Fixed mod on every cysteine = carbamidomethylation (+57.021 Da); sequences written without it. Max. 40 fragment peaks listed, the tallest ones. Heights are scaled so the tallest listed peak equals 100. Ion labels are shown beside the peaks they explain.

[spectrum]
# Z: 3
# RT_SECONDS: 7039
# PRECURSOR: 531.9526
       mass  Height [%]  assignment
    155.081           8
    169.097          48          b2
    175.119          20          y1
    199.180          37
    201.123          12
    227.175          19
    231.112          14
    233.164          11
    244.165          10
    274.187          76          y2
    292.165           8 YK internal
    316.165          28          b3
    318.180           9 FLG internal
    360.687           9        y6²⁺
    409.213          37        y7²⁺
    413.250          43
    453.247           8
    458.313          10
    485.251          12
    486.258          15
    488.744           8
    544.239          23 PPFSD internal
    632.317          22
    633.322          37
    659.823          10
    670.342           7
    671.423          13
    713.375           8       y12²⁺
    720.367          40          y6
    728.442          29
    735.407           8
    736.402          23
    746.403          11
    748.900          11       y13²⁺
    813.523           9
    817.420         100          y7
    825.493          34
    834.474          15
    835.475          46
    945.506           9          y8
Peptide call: PAFLGYKPPFSDVR
Reliability: almost certain
Also possible: none in contention
Modified residues: none
Bonds covered: 8 of 13
Measured neutral mass: 1592.836 Da
Order not shown by the fragments: L4-Y6, P9-D12

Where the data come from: The sample was sourced from Aquifex aeolicus. Sample details: strain: VF5; material: cells; medium: SME mineral medium with thiosulfate under H2/CO2; time: late exponential phase; extract: total protein extract (5% SDS), S-Trap digestion. Peptides were produced with trypsin as the protease. Setup: Q Exactive, HCD.